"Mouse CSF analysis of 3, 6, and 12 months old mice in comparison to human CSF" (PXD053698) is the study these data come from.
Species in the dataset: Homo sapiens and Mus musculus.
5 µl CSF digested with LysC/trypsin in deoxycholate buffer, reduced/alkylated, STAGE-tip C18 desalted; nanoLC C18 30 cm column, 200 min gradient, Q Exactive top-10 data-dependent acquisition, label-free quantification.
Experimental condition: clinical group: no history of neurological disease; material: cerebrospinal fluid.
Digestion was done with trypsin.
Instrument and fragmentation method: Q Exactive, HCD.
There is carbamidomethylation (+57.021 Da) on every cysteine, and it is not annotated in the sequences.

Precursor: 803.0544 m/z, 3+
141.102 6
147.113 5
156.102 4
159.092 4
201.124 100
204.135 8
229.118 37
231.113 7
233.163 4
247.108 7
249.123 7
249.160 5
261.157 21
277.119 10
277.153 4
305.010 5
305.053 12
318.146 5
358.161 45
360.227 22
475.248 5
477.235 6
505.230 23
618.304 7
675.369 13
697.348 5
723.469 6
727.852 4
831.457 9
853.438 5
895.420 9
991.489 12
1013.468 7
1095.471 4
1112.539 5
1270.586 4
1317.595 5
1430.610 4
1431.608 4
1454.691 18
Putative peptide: DIEFIYTAPSSAVCGVSLDVGGK with a sodium ion in place of a proton (+21.982 Da); the site is not settled
Conf.: 90%
Assignments:
ion	m/z
y1+	147.113
a2+	201.124
y2+	204.135
b2+	229.118
y5++	249.123
internal IY-CO	249.160
y3+	261.157
internal EF	277.119
internal IY	277.153
b3+	358.161
y4+	360.227
a4+	477.235
b4+	505.230
y7+	697.348
y15++	727.852
y9+	853.438
y18++	895.420
y10+	1013.468
y11+	1112.539
y15+	1454.691